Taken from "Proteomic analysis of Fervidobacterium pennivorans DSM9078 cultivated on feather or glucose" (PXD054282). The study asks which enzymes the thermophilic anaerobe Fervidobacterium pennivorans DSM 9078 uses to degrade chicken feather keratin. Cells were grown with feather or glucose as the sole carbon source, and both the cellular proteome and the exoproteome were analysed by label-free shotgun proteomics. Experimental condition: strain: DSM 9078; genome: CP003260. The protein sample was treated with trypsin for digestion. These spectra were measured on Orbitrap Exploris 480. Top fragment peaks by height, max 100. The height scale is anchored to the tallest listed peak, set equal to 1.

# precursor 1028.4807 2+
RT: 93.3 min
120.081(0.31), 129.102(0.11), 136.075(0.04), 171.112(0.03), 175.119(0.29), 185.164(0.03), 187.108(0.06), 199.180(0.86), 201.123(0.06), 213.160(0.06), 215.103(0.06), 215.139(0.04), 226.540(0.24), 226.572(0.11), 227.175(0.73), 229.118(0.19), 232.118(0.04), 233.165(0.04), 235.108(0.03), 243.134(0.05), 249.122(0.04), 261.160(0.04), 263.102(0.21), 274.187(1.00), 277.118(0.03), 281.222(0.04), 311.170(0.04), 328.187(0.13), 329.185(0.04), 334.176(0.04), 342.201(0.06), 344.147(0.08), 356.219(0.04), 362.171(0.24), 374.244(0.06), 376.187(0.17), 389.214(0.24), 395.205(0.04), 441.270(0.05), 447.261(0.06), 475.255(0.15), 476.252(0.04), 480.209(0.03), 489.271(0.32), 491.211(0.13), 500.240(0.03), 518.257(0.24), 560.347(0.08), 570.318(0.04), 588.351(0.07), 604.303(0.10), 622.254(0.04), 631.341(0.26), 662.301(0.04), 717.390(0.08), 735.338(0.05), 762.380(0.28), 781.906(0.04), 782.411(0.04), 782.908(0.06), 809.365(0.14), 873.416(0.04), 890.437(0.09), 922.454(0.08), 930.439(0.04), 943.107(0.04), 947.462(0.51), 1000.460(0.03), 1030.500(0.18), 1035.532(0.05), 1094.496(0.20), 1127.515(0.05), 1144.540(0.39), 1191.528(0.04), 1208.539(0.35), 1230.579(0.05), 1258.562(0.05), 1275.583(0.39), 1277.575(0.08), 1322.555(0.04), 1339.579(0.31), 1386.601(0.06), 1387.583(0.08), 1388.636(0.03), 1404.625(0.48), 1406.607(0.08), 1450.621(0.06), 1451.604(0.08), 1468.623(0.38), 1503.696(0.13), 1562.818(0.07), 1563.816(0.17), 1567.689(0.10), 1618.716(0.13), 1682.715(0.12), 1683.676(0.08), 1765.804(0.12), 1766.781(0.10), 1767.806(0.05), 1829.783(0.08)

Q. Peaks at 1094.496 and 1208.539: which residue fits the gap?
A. Gap of 114.043 observed, consistent with residue mass 114.043 for asparagine (N).

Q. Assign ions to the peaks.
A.
175.119	y1
274.187	y2
389.214	y3
518.257	y4
631.341	y5
762.380	y6
890.437	y7
947.462	y8
1094.496	y9
1208.539	y10
1339.579	y11
1468.623	y12
1567.689	y13
1682.715	y14
1829.783	y15
227.175	b2
374.244	b3
489.271	b4
873.416	y7-NH3
930.439	y8-NH3
1030.500	y9-CH4SO
1144.540	y10-CH4SO
1275.583	y11-CH4SO
1322.555	y11-NH3
1404.625	y12-CH4SO
1450.621	y12-H2O
1451.604	y12-NH3
1503.696	y13-CH4SO
1618.716	y14-CH4SO
1230.579	b11-CH4SO
199.180	a2
187.108	DV-CO internal
201.123	VE-CO internal
215.103	DV internal
215.139	LE-CO internal
229.118	VE internal
233.165	IF-CO internal
235.108	FD-CO internal
243.134	LE internal
261.160	IF internal
263.102	FD internal
344.147	DVE internal
362.171	FDV internal
376.187	IFD internal
475.255	IFDV internal
491.211	FDVE internal
120.081	immonium F

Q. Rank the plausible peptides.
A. LIFDVEMNM[Oxidation]GQMLEDVR
Confidence: 99%

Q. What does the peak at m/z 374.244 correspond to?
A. At m/z 374.244 the ion is b3, which denotes the first 3 residues (LIF), charge 1+.

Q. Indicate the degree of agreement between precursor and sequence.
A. Expected m/z 1028.4810; deviation -0.3 ppm.